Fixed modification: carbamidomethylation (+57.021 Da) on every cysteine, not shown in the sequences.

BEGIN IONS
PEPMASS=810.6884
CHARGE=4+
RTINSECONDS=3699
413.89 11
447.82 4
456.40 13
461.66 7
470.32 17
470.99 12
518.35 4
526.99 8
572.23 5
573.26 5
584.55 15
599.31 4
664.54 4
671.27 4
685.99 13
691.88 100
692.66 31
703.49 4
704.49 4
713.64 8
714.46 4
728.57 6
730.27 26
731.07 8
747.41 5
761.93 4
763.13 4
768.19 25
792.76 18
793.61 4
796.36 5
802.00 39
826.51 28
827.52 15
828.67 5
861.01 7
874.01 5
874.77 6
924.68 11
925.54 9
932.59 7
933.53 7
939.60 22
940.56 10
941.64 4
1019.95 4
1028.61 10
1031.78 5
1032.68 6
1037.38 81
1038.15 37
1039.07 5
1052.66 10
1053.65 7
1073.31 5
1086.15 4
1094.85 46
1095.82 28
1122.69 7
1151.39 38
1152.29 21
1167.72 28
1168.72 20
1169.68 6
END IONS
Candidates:
* TLRDINLILDPQTYQQAAQASQRPQQSR: 90%
Modified residues: none
Formula: C137H227N45O46
Theoretical neutral mass: 3238.6807 Da
Share of listed intensity explained: 56%
Residues the ladder does not order: T1-I5, N6-L7, P11-Q12, Q15-P24, Q25-R28
Peak identities: 518.35 y4, 792.76 y14++, 874.01 y15++ +Y, 924.68 y16++ +T, 1037.38 y18++ +PQ, 691.88 y18+++, 1094.85 y19++ +D, 730.27 y19+++, 1151.39 y20++ +L, 599.31 b5, 826.51 b7 +NL, 413.89 b7++, 939.60 b8 +I, 470.32 b8++, 1052.66 b9 +L, 1167.72 b10 +D, 584.55 b10++, 827.52 b7 isotope, 940.56 b8 isotope, 1053.65 b9 isotope, 1168.72 b10 isotope

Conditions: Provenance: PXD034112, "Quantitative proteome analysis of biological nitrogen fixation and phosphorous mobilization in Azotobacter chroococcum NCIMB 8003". Experimental condition: organism: Azotobacter chroococcum; strain: NCIMB 8003; material: cells. Digested with trypsin. How were the spectra acquired? On Orbitrap Fusion, using CID. Fragment tolerance: 0.5 m/z.